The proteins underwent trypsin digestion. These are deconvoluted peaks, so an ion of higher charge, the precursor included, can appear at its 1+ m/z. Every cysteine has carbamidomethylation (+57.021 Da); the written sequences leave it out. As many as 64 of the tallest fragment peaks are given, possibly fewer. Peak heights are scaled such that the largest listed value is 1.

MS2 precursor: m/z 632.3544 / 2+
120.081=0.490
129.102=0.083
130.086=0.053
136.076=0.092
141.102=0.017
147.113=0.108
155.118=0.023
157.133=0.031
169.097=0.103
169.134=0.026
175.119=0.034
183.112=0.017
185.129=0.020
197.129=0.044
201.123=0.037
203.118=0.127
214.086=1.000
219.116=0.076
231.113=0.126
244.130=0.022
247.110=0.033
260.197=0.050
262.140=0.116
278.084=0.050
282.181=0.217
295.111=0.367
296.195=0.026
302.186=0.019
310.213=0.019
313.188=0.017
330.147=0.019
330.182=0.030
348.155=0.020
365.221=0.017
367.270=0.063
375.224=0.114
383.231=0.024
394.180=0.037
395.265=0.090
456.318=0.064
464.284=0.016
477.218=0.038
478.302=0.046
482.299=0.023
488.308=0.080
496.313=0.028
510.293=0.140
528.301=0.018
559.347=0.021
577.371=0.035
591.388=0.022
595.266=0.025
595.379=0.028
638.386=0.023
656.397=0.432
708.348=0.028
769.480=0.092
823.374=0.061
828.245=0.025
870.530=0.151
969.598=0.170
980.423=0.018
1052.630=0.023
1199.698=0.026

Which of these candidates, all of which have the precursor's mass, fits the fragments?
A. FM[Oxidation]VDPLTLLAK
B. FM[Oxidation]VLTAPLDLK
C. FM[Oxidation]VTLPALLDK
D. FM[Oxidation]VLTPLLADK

C: FM[Oxidation]VTLPALLDK. Count of matched b and y ions: 5 for A, 9 for B, 11 for C and 8 for D.

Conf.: almost certain, 99%
Fragment ions: 120.081 is immonium F | 656.397 is y6 | 295.111 is b2 | 282.181 is int(LPA) | 969.598 is y9 | 870.530 is y8 | 510.293 is int(PALLD) | 231.113 is b2-CH4SO | 262.140 is y2 | 375.224 is y3 | 147.113 is y1 | 169.097 is int(PA) | 769.480 is y7 | 395.265 is int(LPAL) | 129.102 is y1-H2O | 488.308 is y4 | 219.116 is int(M[Oxidation]V-CO) | 130.086 is y1-NH3 | 477.218 is b4-H2O | 394.180 is b3 | 201.123 is int(VT) | 247.110 is int(M[Oxidation]V) | 157.133 is int(AL-CO) | 330.182 is b3-CH4SO | 383.231 is int(TLPA) | 1052.630 is y10-CH4SO | 638.386 is y6-H2O | 244.130 is y2-H2O | 559.347 is y5 | 185.129 is int(AL) | 141.102 is int(PA-CO) | 183.112 is int(VT-H2O)